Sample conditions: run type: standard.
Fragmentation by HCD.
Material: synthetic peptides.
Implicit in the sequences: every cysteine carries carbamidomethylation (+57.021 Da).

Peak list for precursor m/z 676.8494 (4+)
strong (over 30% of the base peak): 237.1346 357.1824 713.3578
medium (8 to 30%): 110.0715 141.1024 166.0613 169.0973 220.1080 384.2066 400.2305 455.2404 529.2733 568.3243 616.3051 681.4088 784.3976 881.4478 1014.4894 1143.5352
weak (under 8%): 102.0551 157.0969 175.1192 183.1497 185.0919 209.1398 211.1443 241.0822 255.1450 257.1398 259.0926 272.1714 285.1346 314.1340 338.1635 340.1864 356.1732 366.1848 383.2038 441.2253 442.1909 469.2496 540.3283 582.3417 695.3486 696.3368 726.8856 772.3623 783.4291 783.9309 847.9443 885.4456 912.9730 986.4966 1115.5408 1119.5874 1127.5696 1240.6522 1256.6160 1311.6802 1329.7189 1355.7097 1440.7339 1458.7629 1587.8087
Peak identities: 175.1192 [y1 +R] | 272.1714 [y2 +P] | 400.2305 [y3 +Q] | 529.2733 [y4 +E] | 616.3051 [y5 +S] | 713.3578 [y6 +P] | 357.1824 [y6++] | 784.3976 [y7 +A] | 881.4478 [y8 +P] | 441.2253 [y8++] | 237.1346 [b2 +VH] | 384.2066 [b3 +F] | 455.2404 [b4 +A] | 568.3243 [b5 +L] | 681.4088 [b6 +L] | 1355.7097 [b11] | 726.8856 [b12++ +P] | 783.4291 [b13++ +L] | 847.9443 [b14++ +E] | 255.1450 [y2-NH3] | 383.2038 [y3-NH3] | 695.3486 [y6-H2O] | 696.3368 [y6-NH3] | 209.1398 [a2] | 540.3283 [a5] | 141.1024 [internal-PA-CO] | 157.0969 [internal-PS-CO] | 169.0973 [internal-PA] | 183.1497 [internal-LP-CO] | 185.0919 [internal-PS] | 211.1443 [internal-LP] | 241.0822 [internal-EE-H2O] | 257.1398 [internal-HF-CO] | 259.0926 [internal-EE] | 285.1346 [internal-HF] | 314.1340 [internal-PSE] | 340.1864 [internal-LPE] | 356.1732 [internal-HFA] | 442.1909 [internal-PSEQ] | 772.3623 [internal-PERYEP] | 102.0551 [imm E] | 110.0715 [imm H] | 783.9309 [b13++ isotope]
Rank 1: VHFALLPERYEPLEEPAPSEQPR
Posterior probability: 99%
Elemental formula: C123H186N32O37
Precursor error: +1.0 ppm
Neutral mass: 2703.368 Da